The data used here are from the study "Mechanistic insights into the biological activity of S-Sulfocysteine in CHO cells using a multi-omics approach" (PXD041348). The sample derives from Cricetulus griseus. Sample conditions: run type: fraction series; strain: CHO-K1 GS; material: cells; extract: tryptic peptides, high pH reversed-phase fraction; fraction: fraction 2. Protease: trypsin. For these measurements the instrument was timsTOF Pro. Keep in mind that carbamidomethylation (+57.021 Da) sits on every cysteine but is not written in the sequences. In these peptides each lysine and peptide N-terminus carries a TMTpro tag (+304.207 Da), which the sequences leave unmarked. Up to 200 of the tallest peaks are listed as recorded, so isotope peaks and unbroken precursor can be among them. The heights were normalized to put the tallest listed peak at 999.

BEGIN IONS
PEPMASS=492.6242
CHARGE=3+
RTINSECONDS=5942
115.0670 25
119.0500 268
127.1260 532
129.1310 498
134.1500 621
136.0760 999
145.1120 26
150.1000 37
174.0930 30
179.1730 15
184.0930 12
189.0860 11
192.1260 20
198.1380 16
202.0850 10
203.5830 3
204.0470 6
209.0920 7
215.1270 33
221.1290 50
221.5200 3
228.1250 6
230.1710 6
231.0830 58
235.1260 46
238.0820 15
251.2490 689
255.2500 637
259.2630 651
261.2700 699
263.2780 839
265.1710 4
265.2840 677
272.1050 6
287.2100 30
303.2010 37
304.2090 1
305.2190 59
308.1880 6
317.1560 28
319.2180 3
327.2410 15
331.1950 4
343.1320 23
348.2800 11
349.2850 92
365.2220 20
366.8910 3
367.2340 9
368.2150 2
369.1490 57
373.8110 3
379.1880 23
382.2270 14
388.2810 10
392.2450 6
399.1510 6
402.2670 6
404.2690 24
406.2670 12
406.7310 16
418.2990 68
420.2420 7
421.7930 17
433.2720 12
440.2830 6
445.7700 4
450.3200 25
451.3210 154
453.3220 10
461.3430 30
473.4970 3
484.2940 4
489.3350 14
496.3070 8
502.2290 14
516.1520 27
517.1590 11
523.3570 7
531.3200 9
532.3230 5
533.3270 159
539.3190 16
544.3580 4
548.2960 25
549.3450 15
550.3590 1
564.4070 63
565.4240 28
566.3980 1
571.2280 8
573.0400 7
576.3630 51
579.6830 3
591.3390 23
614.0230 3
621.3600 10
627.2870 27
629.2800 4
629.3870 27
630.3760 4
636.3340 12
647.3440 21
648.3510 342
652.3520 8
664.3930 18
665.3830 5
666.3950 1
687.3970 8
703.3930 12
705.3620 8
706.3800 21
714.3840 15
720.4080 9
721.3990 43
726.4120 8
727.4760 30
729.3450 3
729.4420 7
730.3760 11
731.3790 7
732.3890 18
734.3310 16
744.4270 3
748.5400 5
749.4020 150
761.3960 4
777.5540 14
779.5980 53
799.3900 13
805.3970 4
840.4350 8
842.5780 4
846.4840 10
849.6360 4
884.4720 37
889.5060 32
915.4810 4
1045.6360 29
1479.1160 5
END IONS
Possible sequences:
1. LDDTYIK, very high, 98%
PTMs: only the fixed ones
Monoisotopic mass: 1474.8528 Da
Error: -1.4 ppm
Cleavages seen: 6 of 6
Order not fixed by the main ion series: none
Matched peaks:
- reporter ion, 127.1260
- reporter ion, 129.1310
- reporter ion, 134.1500
- immonium Y, 136.0760
- b1, 418.2990
- y1, 451.3210
- b2, 533.3270
- y2, 564.4070
- b3, 648.3510
- y3, 727.4760
- b4, 749.4020